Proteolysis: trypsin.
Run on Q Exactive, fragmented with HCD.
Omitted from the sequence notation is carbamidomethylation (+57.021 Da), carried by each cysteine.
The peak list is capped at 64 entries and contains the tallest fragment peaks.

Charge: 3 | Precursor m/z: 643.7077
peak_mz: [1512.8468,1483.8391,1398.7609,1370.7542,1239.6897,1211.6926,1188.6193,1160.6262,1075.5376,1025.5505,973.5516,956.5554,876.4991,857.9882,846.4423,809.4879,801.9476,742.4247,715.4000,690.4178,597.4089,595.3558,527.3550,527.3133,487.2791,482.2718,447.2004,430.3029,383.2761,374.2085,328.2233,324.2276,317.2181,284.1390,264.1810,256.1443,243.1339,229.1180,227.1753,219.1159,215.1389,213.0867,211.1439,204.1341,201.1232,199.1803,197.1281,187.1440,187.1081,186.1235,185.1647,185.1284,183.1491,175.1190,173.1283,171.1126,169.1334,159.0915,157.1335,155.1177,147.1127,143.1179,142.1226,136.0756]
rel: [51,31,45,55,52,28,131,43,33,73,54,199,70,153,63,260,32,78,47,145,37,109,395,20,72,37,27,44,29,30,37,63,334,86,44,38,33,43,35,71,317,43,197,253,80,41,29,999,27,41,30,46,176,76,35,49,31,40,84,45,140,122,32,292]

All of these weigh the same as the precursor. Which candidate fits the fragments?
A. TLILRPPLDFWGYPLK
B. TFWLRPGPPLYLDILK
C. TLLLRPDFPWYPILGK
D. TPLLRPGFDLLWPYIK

Option C, TLLLRPDFPWYPILGK. Counting the matched b and y ions gives 5 for A, 2 for B, 18 for C and 1 for D.

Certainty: almost certain
Assignments:
Imm-Y	136.08
int LG-CO	143.12
y1	147.11
Imm-W	159.09
int LG	171.11
int PI-CO	183.15
y2-H2O	186.12
y2-NH3	187.11
a2	187.14
b2-H2O	197.13
int LL-CO	199.18
y2	204.13
int PI	211.14
int PD	213.09
b2	215.14
int LL	227.18
int PW-CO	256.14
y5^2	264.18
int PW	284.14
y3	317.22
int PIL	324.23
b3	328.22
int YPI	374.21
int LLR	383.28
y4	430.30
int PWY	447.20
int LRPD	482.27
y8^2	487.28
b9^2	527.31
y5	527.36
b5	597.41
y6	690.42
b7	809.49
y14^2	857.99
y7	876.50
b8	956.56
y8	973.55
a10	1211.69
b10	1239.69